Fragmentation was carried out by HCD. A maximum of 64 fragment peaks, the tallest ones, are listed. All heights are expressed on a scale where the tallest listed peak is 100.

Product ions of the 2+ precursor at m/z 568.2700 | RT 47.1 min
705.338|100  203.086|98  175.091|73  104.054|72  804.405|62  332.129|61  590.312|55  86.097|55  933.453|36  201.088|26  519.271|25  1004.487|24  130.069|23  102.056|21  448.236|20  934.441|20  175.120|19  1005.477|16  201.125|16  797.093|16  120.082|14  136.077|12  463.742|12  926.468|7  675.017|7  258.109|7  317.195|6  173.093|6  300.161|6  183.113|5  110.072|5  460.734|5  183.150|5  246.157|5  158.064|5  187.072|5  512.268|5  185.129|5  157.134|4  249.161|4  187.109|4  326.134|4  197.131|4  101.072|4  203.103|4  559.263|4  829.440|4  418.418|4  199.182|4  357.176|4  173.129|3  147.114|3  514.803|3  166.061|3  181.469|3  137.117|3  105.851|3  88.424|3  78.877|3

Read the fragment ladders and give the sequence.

The 2+ precursor at m/z 568.2700 corresponds to a neutral mass of 1134.525 Da.

For the y series, read from the C-terminus and start from water plus a proton (19.018):
y1 175.120: +156.102 = R
y2 246.157: +71.037 = A
y3 317.195: +71.038 = A
y4 448.236: +131.041 = M
y5 519.271: +71.035 = A
y6 590.312: +71.041 = A
y7 705.338: +115.026 = D
y8 804.405: +99.067 = V
y9 933.453: +129.048 = E
y10 1004.487: +71.034 = A
Last y -> MH+ (whole peptide): 131.05 = M

Stepping through the b ions from the N-terminus, beginning from a proton (1.007):
b2 203.086: +202.079 = perhaps A + M, or D + S, or T + T (order unknown)
b3 332.129: +129.043 = E

Matched peptide: MAEVDAAMAAR. Calculated mass: 1134.516 Da.

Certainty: secure, 99%
Peak assignments: immonium E = 102.056, immonium M = 104.054, int AE-CO = 173.093, a2 = 175.091, y1 = 175.120, int DA = 187.072, int AE = 201.088, b2 = 203.086, y2 = 246.157, int DAA = 258.109, y3 = 317.195, b3 = 332.129, int VDAA = 357.176, y4 = 448.236, y5 = 519.271, prec-H2O++ = 559.263, y6 = 590.312, y7 = 705.338, y8 = 804.405, y9 = 933.453, y10 = 1004.487